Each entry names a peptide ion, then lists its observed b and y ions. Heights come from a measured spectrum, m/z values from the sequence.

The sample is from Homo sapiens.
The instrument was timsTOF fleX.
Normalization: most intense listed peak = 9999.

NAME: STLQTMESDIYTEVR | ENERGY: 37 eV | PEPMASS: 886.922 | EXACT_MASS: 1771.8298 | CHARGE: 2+
274.19 = 1678 y2
302.17 = 900 b3
403.23 = 1214 y3
430.23 = 4079 b4
504.28 = 2414 y4
531.28 = 6576 b5
662.32 = 5019 b6
667.34 = 9999 y5
780.43 = 3969 y6
791.36 = 4787 b7
878.39 = 1487 b8
895.45 = 2074 y7
982.48 = 7846 y8
993.42 = 1568 b9
1106.50 = 1473 b10
1111.53 = 8129 y9
1242.57 = 2673 y10
1269.57 = 450 b11
1343.61 = 3711 y11
1370.61 = 928 b12
1471.67 = 586 y12
1499.66 = 136 b13
1584.76 = 150 y13
1598.73 = 573 b14

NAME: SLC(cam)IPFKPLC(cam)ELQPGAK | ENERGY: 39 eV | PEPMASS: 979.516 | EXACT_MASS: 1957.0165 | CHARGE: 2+
361.15 = 1125 b3
372.22 = 3625 y4
474.24 = 4250 b4
613.37 = 4624 y6
846.45 = 9999 b7
1112.58 = 7748 y10
1387.74 = 5126 y12
1458.75 = 6122 b12
1484.79 = 2876 y13

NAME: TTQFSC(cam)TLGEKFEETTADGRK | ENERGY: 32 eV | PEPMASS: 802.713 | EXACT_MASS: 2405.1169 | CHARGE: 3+
331.16 = 3481 b3
439.22 = 9999 y8++
478.23 = 1555 b4
546.30 = 2296 y5
565.26 = 2666 b5
577.28 = 5405 y10++
647.35 = 2666 y6
734.36 = 6591 y13++
748.39 = 4148 y7
790.90 = 666 y14++
826.34 = 3186 b7
829.87 = 3186 b14++
841.42 = 4221 y15++
877.44 = 3408 y8
921.44 = 1999 y16++
964.95 = 4814 y17++
1006.48 = 2741 y9
1038.49 = 4741 y18++
1052.46 = 2815 b19++
1102.52 = 5849 y19++
1125.49 = 2593 b10
1153.55 = 666 y10
1253.58 = 3999 b11

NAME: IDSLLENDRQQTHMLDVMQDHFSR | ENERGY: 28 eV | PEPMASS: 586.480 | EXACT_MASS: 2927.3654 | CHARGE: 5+
460.71 = 9999 y7++
510.24 = 7426 y8++
546.28 = 2475 y4
661.31 = 5429 y5
789.36 = 857 y6
1004.99 = 4475 b17++
1247.58 = 3618 y10